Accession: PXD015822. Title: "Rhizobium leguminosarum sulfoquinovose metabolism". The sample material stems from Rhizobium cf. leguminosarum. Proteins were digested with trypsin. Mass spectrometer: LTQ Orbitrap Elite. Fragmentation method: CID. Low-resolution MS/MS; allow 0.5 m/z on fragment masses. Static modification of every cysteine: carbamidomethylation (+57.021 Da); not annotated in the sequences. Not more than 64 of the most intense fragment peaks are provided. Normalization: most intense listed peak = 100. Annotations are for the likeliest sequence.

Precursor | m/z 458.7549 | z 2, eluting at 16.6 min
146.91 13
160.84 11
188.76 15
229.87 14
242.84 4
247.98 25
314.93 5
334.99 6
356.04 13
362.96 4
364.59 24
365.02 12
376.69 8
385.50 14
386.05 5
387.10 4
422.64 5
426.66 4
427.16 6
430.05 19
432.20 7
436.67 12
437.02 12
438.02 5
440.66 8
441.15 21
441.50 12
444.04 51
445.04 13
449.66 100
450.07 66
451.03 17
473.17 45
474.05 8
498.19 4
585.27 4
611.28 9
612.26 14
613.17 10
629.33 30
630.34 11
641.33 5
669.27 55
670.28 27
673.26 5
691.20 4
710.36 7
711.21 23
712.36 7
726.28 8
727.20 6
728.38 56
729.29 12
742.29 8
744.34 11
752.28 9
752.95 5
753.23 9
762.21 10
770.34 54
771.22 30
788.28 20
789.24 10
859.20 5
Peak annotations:
  146.91 y1 +K
  247.98 y2 +T
  473.17 y4 +PQ
  629.33 y5 +R
  728.38 y6 +V
  364.59 y6++
  430.05 y7++ +M
  444.04 b4
  669.27 b6 +PQ
  770.34 b7 +T
  611.28 y5-H2O
  612.26 y5-NH3
  710.36 y6-H2O
  427.16 b4-NH3
  752.28 b7-H2O
  641.33 a6
  742.29 a7
  449.66 precursor-H2O++
  445.04 b4 M+1
  474.05 y4 M+1
  630.34 y5 M+1
  670.28 b6 M+1
  729.29 y6 M+1
  771.22 b7 M+1
Leading candidate: GMVRPQTK
ID confidence: confident, 99%
Mods: none
Monoisotopic mass: 915.4960 Da
Mass error: -0.8 ppm
Bond coverage: 6 of 7
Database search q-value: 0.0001
Precursor neutral mass: 915.495 Da